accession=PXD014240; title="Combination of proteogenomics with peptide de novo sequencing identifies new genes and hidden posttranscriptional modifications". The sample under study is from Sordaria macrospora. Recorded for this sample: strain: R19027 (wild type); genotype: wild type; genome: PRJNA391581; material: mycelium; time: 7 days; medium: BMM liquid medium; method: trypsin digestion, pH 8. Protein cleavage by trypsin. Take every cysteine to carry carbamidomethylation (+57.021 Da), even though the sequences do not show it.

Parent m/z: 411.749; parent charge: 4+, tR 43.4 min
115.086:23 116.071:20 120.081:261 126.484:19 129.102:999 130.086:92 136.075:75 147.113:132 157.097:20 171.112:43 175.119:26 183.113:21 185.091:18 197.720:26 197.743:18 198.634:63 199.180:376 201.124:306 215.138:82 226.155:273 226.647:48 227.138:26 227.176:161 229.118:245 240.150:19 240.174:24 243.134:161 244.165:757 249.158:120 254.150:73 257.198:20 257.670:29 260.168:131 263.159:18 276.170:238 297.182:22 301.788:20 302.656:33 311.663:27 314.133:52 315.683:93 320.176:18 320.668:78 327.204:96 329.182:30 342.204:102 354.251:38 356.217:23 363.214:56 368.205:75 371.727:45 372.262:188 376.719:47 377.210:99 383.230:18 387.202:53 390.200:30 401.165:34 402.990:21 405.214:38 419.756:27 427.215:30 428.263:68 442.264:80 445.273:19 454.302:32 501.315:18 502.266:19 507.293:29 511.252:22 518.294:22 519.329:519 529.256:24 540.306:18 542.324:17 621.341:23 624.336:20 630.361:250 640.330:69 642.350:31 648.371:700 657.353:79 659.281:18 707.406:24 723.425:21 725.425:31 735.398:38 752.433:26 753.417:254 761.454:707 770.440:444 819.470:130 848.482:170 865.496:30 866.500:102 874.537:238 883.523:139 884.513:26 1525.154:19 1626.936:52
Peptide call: KKSPTDLLLEFKPK (confident, 99%)
Formula: C77H130N18O21; Share of listed intensity explained: 84%; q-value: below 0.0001; From protein: Inositol-pentakisphosphate 2-kinase (SMACR_06466, A0A8S8ZIT8); Position in protein: 144-157; Species: Sordaria macrospora; Neutral mass: 1642.967 Da
Assignments: 147.113 (y1) | 244.165 (y2) | 372.262 (y3) | 519.329 (y4) | 260.168 (y4 2+) | 648.371 (y5) | 761.454 (y6) | 874.537 (y7) | 257.198 (b2) | 129.102 (b2 2+) | 542.324 (b5) | 657.353 (b6) | 329.182 (b6 2+) | 770.440 (b7) | 883.523 (b8) | 442.264 (b8 2+) | 130.086 (y1-NH3) | 226.155 (y2-H2O) | 227.138 (y2-NH3) | 354.251 (y3-H2O) | 501.315 (y4-H2O) | 630.361 (y5-H2O) | 315.683 (y5-H2O 2+) | 240.174 (b2-NH3) | 327.204 (b3-NH3) | 263.159 (b5-NH3 2+) | 640.330 (b6-NH3) | 320.176 (b6-H2O 2+) | 320.668 (b6-NH3 2+) | 752.433 (b7-H2O) | 753.417 (b7-NH3) | 376.719 (b7-H2O 2+) | 377.210 (b7-NH3 2+) | 866.500 (b8-NH3) | 157.097 (int(SP-CO)) | 185.091 (int(SP)) | 199.180 (int(LL-CO)) | 201.124 (int(DL-CO)) | 215.138 (int(LE-CO)) | 227.176 (int(LL)) | 229.118 (int(DL)) | 243.134 (int(LE)) | 276.170 (int(FK)) | 314.133 (int(PTD)) | 342.204 (int(DLL)) | 356.217 (int(LLE)) | 387.202 (int(EFK-H2O)) | 390.200 (int(LEF)) | 401.165 (int(SPTD)) | 405.214 (int(EFK)) | 427.215 (int(PTDL)) | 502.266 (int(EFKP)) | 518.294 (int(LEFK)) | 540.306 (int(PTDLL)) | 120.081 (imm F)